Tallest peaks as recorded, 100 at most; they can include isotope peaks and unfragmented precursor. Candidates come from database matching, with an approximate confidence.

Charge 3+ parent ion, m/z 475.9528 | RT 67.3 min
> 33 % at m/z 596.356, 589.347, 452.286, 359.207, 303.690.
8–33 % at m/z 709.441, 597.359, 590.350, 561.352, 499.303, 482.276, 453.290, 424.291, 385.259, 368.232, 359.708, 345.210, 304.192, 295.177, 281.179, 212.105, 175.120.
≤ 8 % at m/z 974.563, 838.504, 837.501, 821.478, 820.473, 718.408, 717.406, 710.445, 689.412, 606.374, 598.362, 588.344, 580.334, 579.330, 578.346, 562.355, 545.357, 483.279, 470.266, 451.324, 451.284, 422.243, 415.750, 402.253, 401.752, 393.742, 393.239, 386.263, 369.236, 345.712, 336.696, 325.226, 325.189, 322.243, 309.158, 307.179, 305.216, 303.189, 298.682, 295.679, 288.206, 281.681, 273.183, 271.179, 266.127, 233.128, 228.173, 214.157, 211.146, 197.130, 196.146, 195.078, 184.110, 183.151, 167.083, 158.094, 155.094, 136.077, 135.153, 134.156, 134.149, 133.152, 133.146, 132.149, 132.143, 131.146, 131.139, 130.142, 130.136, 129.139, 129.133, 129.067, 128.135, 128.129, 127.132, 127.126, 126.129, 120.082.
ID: (tmtpro)-FHQIPNPLR
Confidence: 99%
Mods: a TMTpro tag on the N-terminus
Elemental formula: C60[13C]7H105N17[15N]2O15
Matched intensity: 83%
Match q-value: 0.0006
Precursor neutral mass: 1424.837 Da
Peak labels: y1 (175.120) | y2 (288.206) | y3 (385.259) | y4 (499.303) | y5 (596.356) | y5^2 (298.682) | y6 (709.441) | y7 (837.501) | y8 (974.563) | b1 (452.286) | b2 (589.347) | b2^2 (295.177) | b3 (717.406) | b3^2 (359.207) | b4^2 (415.750) | y1-NH3 (158.094) | y2-NH3 (271.179) | y3-NH3 (368.232) | y4-NH3 (482.276) | y5-NH3 (579.330) | y7-NH3 (820.473) | a1 (424.291) | a2 (561.352) | a3 (689.412) | int IP-CO (183.151) | int PN-CO (184.110) | int IP (211.146) | int PN (212.105) | int HQ (266.127) | int PNP (309.158) | int IPN (325.189) | int IPNP (422.243) | F immonium (120.082) | intact tag (305.216) | reporter (126.129) | reporter (127.126) | reporter (127.132) | reporter (128.129) | reporter (128.135) | reporter (129.133) | reporter (129.139) | reporter (130.136) | reporter (130.142) | reporter (131.139) | reporter (131.146) | reporter (132.143) | reporter (132.149) | reporter (133.146) | reporter (133.152) | reporter (134.149) | reporter (134.156) | reporter (135.153) | b2^2 iso1 (295.679) | b3^2 iso1 (359.708) | y3-NH3 iso1 (369.236) | y3 iso1 (386.263) | b1 iso1 (453.290) | y4-NH3 iso1 (483.279) | a2 iso1 (562.355) | y5-NH3 iso1 (580.334) | b2 iso1 (590.350) | y5 iso1 (597.359) | y5 iso2 (598.362) | y6 iso1 (710.445) | b3 iso1 (718.408) | y7-NH3 iso1 (821.478) | y7 iso1 (838.504)

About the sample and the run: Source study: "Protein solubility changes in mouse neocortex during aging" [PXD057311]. Organism(s): Mus musculus. The study examines how protein solubility changes in mouse neocortex during aging, profiling the insoluble proteome (insolubilome) as a readout of proteostasis. Neocortex tissue fractions from mice of different ages were labelled with 18-plex TMT, pooled and fractionated, so every run contains all conditions. The sample: run type: fraction series; material: neocortex; fraction: basic pH fraction 20. Proteolytic enzyme: trypsin. The spectra come from Orbitrap Exploris 480, and fragmentation was by HCD.